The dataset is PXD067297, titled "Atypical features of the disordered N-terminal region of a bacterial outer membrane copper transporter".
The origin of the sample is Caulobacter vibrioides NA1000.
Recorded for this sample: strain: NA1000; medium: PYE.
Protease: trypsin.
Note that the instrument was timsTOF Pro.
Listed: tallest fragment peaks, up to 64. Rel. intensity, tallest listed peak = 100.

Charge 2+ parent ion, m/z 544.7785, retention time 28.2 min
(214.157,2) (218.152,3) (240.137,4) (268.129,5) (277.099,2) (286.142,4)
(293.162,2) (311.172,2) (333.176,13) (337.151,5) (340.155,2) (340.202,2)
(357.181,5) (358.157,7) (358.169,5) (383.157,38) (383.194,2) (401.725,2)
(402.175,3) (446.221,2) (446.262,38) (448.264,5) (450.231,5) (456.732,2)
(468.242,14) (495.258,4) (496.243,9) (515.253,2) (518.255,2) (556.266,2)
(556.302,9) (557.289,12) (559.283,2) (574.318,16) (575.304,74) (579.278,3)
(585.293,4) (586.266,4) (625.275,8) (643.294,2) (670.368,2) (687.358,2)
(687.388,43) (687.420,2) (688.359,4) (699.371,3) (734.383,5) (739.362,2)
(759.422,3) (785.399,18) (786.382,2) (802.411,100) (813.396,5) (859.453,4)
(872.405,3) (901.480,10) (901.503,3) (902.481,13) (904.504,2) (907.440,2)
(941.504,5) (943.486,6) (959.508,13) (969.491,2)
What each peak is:
y2: 218.152
b3-18: 268.129
b3: 286.142
y3: 333.176
b4-18: 383.157
y4: 446.262
b5-18: 496.243
y5-18: 557.289
y5: 575.304
b6-18: 625.275
b6: 643.294
y6-18: 670.368
b7-17: 739.362
y7-18: 785.399
y7-17: 786.382
y8: 902.481
y9-18: 941.504
y9: 959.508
Proposed peptide: EGVDLQ[Deamidated]IDAK
Posterior probability: 99%
Could also be: none in contention
Formula: C46H77N11O19
Mass error: +2.5 ppm
Intensity explained: 45%
Bond coverage: 7 of 9
Precursor neutral mass: 1087.542 Da